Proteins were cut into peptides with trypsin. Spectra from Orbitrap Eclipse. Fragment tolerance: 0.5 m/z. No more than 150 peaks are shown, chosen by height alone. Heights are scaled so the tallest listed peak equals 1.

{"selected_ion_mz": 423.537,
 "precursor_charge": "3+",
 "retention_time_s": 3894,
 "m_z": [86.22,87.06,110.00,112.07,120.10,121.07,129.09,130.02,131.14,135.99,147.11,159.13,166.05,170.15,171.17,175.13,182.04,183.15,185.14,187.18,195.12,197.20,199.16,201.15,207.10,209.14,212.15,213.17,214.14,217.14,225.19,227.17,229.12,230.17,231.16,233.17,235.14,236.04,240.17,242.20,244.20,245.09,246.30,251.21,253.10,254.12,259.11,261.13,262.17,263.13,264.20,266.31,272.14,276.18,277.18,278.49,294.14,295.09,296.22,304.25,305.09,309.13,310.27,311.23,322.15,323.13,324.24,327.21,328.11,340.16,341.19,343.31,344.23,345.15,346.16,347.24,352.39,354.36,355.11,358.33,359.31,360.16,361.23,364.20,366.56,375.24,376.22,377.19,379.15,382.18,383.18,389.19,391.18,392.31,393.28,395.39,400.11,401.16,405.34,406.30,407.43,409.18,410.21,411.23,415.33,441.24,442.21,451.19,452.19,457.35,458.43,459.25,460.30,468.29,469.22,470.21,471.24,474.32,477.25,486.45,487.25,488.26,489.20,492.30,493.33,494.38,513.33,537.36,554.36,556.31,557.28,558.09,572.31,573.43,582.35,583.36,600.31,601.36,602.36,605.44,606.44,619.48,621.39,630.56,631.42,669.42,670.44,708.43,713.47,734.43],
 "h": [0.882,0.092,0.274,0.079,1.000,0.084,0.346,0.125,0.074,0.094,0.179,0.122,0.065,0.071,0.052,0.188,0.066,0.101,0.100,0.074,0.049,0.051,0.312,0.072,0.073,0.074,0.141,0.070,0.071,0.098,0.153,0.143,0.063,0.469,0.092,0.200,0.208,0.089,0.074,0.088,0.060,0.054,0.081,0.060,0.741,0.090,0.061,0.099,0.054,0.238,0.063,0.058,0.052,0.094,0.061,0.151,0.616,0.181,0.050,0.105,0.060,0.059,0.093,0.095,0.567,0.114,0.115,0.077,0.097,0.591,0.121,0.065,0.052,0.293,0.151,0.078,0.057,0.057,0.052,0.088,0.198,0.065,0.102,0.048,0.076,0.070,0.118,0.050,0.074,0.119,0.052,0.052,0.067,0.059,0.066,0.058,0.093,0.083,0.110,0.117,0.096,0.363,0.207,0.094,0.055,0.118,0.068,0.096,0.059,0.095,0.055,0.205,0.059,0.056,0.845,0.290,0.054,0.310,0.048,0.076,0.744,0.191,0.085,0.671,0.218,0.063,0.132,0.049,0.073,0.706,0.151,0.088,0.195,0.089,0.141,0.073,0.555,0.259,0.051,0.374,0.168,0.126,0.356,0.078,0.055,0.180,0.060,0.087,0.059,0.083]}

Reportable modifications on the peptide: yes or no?
Yes, this peptide carries oxidation on M9.

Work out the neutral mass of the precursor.
In daltons, 1267.589, from (m/z − 1.00728) × 3.

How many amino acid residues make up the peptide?
Its length is 10 residues.

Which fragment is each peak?
147.11,y_1
294.14,y_2
409.18,y_3
556.31,y_4
669.42,y_5
253.10,b_2
340.16,b_3
487.25,b_4
600.31,b_5
713.47,b_6
129.09,y_1-18
276.18,y_2-18
322.15,b_3-18
469.22,b_4-18
86.22,imm L/I
120.10,imm F
470.21,b_4-18 13C
557.28,y_4 13C
601.36,b_5 13C
670.44,y_5 13C

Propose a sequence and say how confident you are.
DHSFLLFDM(ox)K [0.99]

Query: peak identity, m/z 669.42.
At m/z 669.42 the ion is y_5, which denotes the last 5 residues (LFDMK), charge 1+.

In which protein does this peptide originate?
Uncharacterized protein (TGME49_256840, S8F3I2), residues 443 to 452.

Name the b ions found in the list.
b2, b3, b4, b5 and b6.

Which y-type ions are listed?
y1, y2, y3, y4 and y5.